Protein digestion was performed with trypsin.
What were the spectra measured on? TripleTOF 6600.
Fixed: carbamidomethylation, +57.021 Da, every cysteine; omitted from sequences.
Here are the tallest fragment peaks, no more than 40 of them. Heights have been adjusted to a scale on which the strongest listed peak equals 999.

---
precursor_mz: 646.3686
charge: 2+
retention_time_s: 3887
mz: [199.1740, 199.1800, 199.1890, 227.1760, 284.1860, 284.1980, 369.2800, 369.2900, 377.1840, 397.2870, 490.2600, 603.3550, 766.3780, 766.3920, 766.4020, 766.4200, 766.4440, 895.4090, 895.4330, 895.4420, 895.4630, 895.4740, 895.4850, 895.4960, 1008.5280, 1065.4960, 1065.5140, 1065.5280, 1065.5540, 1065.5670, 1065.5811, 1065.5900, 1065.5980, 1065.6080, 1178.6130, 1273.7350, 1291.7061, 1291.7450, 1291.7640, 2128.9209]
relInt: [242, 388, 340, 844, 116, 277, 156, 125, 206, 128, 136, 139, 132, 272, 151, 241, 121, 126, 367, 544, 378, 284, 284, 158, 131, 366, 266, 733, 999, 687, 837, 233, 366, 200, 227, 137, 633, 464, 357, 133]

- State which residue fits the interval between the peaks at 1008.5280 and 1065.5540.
  A gap of 57.0260 fits glycine (G), residue mass 57.0215.

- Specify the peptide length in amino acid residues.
  Number of residues: 11.

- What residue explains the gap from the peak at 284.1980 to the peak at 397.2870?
  Gap 113.0890: leucine or isoleucine (L/I), residue mass 113.0841.

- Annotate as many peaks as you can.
  377.1840: y(3), 490.2600: y(4), 603.3550: y(5), 766.4020: y(6), 895.4420: y(7), 1008.5280: y(8), 1065.5540: y(9), 227.1760: b(2), 284.1980: b(3), 397.2870: b(4), 199.1800: a(2)

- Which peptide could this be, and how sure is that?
  LIGIEYIISDR (99%)

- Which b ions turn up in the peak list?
  b2, b3 and b4.

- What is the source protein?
  Oil body-associated protein 2A (LOC107938538, A0A1U8MNN0), residues 94 to 104.